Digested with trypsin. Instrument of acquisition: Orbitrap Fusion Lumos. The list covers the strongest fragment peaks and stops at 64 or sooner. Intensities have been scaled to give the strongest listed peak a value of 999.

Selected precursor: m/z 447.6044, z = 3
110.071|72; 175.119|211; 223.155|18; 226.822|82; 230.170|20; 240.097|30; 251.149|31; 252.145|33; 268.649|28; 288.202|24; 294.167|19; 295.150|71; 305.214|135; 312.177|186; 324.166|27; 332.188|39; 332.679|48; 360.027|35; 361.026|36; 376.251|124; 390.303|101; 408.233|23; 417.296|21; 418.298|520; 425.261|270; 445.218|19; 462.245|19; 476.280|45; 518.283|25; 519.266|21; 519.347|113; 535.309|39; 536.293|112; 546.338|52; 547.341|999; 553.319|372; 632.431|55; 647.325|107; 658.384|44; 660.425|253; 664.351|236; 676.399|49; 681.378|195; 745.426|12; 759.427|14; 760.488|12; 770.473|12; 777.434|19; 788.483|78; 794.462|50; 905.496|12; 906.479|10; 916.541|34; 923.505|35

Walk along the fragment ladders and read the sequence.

In neutral form, the 3+ precursor at m/z 447.6044 has a mass of 1339.791 Da.

Series: y; read from: C-terminus; start: water plus a proton (19.018):
y1 175.119: +156.101 = R
y2 312.177: +137.058 = H
y3 425.261: +113.084 = L/I
y4 553.319: +128.058 = Q
y5 681.378: +128.059 = Q
y6 794.462: +113.084 = L/I
y7 923.505: +129.043 = E
Last y -> MH+ (whole peptide): 417.29 = L/I with the terminal +304.21

b series, read from the N-terminus, beginning at a proton (1.007):
b1 418.298: +417.291 = L/I with the terminal +304.21
b2 547.341: +129.043 = E
b3 660.425: +113.084 = L/I
b4 788.483: +128.058 = Q
b5 916.541: +128.058 = Q
From the last b ion up to MH+ less water: 406.25 = a gap, not read here

It matches (tmtpro)-LELQQLHR, which is 1339.790 Da by calculation. Caveat: nothing in these steps tells L from I.

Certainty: 99%
Fragment assignments:
- 547.34: b2
- 418.30: b1
- 553.32: y4
- 425.26: y3
- 660.43: b3
- 664.35: y5-17
- 175.12: y1
- 681.38: y5
- 312.18: y2
- 305.21: whole tag
- 519.35: a2
- 536.29: y4-17
- 390.30: a1
- 788.48: b4
- 110.07: imm H
- 295.15: y2-17
- 632.43: a3
- 794.46: y6
- 332.68: y5-17^2
- 535.31: y4-18
- 923.51: y7
- 916.54: b5
- 251.15: int(LH)
- 268.65: y4-17^2
- 408.23: y3-17
- 777.43: y6-17
- 294.17: y2-18
- 223.16: int(LH-28)
- 760.49: a4
- 905.50: y7-18
- 770.47: b4-18
- 906.48: y7-17